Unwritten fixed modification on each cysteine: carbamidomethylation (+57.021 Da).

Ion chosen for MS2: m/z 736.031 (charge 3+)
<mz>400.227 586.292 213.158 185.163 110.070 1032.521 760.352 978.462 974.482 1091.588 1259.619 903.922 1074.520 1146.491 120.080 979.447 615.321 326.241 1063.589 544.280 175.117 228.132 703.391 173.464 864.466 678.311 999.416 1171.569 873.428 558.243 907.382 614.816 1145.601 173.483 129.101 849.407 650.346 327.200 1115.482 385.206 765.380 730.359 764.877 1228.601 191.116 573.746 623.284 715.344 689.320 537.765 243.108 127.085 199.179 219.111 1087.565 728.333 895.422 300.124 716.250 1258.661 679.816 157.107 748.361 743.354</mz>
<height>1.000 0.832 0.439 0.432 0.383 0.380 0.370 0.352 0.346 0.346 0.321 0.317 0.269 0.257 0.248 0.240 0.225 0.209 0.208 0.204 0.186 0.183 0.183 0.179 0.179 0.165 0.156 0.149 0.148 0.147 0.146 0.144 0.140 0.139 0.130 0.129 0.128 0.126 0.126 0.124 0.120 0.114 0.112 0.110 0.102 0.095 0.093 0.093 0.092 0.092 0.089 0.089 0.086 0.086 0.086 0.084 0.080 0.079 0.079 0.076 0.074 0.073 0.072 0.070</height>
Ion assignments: 110.070 -> imm(H); 157.107 -> y1-H2O; 175.117 -> y1; 400.227 -> y3; 558.243 -> y9++; 650.346 -> b11++; 678.311 -> y5; 764.877 -> b13++; 765.380 -> b13++ isotope; 864.466 -> b7; 903.922 -> b15++; 907.382 -> y7; 1063.589 -> a9; 1091.588 -> b9; 1115.482 -> y9
Peptide call: RPPVIWDNIHANDYDPQR
Confidence in the match: highly likely
Modified residues: none; Molecular formula: C98H144N30O29; Matched intensity: 29%; Bonds covered: 6 of 17; Order not fixed by the main ion series: R1-D7, N8-I9, H10-A11, N12-D13, Y14-D15, P16-Q17

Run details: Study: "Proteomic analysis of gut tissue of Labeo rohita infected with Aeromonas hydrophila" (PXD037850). The sample comes from Labeo rohita. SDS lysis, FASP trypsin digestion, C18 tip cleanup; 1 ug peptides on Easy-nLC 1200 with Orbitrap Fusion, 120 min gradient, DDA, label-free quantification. The proteins underwent trypsin digestion. Spectra were acquired by HCD fragmentation; the instrument was Orbitrap Fusion.